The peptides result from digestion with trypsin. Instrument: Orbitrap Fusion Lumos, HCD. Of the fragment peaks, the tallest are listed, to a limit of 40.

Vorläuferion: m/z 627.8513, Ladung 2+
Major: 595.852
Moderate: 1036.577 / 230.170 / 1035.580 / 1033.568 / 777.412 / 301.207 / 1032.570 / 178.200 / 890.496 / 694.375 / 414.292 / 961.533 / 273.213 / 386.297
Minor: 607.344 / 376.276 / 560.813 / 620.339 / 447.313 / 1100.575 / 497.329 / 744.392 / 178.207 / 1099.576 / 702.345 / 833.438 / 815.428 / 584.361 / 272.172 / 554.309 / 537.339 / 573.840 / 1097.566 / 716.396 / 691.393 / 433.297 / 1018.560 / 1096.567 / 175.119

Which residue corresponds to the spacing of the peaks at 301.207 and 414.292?
The difference is 113.085, which corresponds to leucine or isoleucine (L/I), residue mass 113.084.

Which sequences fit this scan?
{"[TMT6plex]-ALM[Oxidation]SC[Carbamidomethyl]AK[TMT6plex]": "99%"}

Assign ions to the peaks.
230.17	intact tag
273.21	a(1)
301.21	b(1)
376.28	y(1)
386.30	a(2)
414.29	b(2)
447.31	y(2)
497.33	b(3)-64
584.36	b(4)-64
595.85	precursor-64^2
607.34	y(3)
694.38	y(4)
744.39	b(5)-64
777.41	y(5)-64
815.43	b(6)-64
890.50	y(6)-64

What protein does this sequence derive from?
Aldo-keto reductase family 1 member B1 (Akr1b1, P45376), residues 300 to 306.

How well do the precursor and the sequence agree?
The expected m/z is 627.8512, making the error +0.2 ppm.

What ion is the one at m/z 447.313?
The ion y(2) gives the peak at m/z 447.313; it corresponds to the last 2 residues (AK), charge 1+.

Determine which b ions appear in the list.
b1 and b2.